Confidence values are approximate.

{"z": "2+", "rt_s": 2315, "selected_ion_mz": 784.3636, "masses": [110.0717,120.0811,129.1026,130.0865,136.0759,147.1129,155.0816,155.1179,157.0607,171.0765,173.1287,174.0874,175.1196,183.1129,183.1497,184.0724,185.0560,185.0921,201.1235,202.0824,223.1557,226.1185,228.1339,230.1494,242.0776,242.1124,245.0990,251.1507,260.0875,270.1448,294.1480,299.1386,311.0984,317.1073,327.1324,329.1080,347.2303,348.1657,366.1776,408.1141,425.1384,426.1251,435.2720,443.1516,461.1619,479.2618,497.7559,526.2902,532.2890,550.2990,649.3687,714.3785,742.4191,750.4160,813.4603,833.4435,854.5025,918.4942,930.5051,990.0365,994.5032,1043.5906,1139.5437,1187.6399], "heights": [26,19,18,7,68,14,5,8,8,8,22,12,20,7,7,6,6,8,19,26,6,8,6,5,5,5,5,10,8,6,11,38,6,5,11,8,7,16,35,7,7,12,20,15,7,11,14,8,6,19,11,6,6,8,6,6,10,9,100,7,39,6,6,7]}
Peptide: NSDGSIPM[Oxidation]TVDFIR
Match confidence: 99%
PTMs: oxidation on M8 | Chemical formula: C66H106N18O24S | Theoretical neutral mass: 1566.7348 Da | Explained intensity: 41% | Bonds covered: 9 of 13 | Taxon: Felis catus | Observed mass: 1566.713 Da
Ions assigned: 175.1196 [y1]; 435.2720 [y3]; 550.2990 [y4]; 649.3687 [y5]; 750.4160 [y6]; 994.5032 [y8]; 497.7559 [y8(2+)]; 202.0824 [b2]; 317.1073 [b3]; 461.1619 [b5]; 532.2890 [y4-18]; 930.5051 [y8-64]; 1043.5906 [y9-64]; 1187.6399 [y11-64]; 184.0724 [b2-18]; 185.0560 [b2-17]; 443.1516 [b5-18]; 174.0874 [a2]; 242.0776 [int(SDG-18)]; 260.0875 [int(SDG)]; 120.0811 [immonium F]

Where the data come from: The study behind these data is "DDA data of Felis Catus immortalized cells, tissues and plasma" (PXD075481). The specimen is from Felis catus. Conditions of this sample: material: brain tissue; health: healthy. The digesting enzyme was trypsin. Precursors were fragmented using HCD; instrument: Q Exactive HF.